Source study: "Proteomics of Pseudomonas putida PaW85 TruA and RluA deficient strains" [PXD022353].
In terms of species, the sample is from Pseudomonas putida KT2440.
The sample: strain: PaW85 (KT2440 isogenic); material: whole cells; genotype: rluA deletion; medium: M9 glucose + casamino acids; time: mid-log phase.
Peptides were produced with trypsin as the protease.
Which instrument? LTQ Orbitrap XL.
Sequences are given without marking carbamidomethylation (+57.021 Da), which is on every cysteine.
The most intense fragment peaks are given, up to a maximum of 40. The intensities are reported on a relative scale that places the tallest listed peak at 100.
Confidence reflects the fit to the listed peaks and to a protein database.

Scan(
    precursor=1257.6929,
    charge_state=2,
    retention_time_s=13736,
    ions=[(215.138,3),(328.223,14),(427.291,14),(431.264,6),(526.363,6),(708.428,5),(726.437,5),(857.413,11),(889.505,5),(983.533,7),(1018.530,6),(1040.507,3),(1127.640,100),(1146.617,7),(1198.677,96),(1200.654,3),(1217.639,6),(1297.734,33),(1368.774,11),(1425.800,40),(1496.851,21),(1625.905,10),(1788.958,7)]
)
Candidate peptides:
  TILVVAEYEAGAVAPATLNTVAAAAK, 99%
Modifications: none; Calculated monoisotopic mass: 2513.3741 Da; Error: -1.1 ppm; Cleavages seen: 13 of 25; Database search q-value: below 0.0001; Observed mass: 2513.371 Da; Order taken from the database: T1-I2, A6-E7, P15-V21, A22-K26
Assigned peaks: 215.138 b2+, 328.223 b3+, 427.291 b4+, 431.264 y5+, 526.363 b5+, 708.428 b7-H2O+, 726.437 b7+, 889.505 b8+, 1018.530 b9+, 1127.640 y12+, 1146.617 b11+, 1198.677 y13+, 1217.639 b12+, 1297.734 y14+, 1368.774 y15+, 1425.800 y16+, 1496.851 y17+, 1625.905 y18+, 1788.958 y19+